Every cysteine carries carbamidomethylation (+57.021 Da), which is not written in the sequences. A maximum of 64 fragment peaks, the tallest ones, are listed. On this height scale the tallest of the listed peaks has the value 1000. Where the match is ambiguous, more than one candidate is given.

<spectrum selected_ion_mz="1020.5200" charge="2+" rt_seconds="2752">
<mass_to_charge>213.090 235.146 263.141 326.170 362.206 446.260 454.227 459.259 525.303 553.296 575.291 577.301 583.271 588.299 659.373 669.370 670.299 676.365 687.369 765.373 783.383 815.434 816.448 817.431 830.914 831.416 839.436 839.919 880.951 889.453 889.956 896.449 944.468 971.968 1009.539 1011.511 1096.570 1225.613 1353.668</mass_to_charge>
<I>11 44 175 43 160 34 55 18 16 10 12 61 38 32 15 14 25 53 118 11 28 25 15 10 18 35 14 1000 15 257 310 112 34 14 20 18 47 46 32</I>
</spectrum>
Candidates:
1. VYVPDIQESLGYVMDAIK (prob. 99%)
Formula: C93H146N20O29S | Precursor error: -1.5 ppm | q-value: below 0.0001 | Observed mass: 2039.025 Da | Stretches of unproven order: V1-Y2, D5-I6, D15-K18
What each peak is: y4+ = 446.26 | y5+ = 577.30 | y6+ = 676.37 | y7+ = 839.44 | y8+ = 896.45 | y9+ = 1009.54 | y10+ = 1096.57 | y11+ = 1225.61 | y12+ = 1353.67 | y15++ = 839.92 | y16++ = 889.45 | b2+ = 263.14 | b3+ = 362.21 | b4+ = 459.26 | b6+ = 687.37 | b7+ = 815.43 | b8+ = 944.47 | y15-H2O++ = 830.91 | a2+ = 235.15 | a6+ = 659.37 | precursor-H2O++ = 1011.51 | internal PDI = 326.17 | internal PDIQ = 454.23 | internal PDIQE = 583.27 | internal PDIQES = 670.30 | y15-H2O++ 13C = 831.42 | y16++ 13C = 889.96

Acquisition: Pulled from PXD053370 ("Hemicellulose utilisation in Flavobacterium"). Taxon: Flavobacterium sp. F52. The sample: material: whole cells; medium: minimal A medium with glucose. Enzyme: trypsin. The spectra were recorded on Orbitrap Fusion.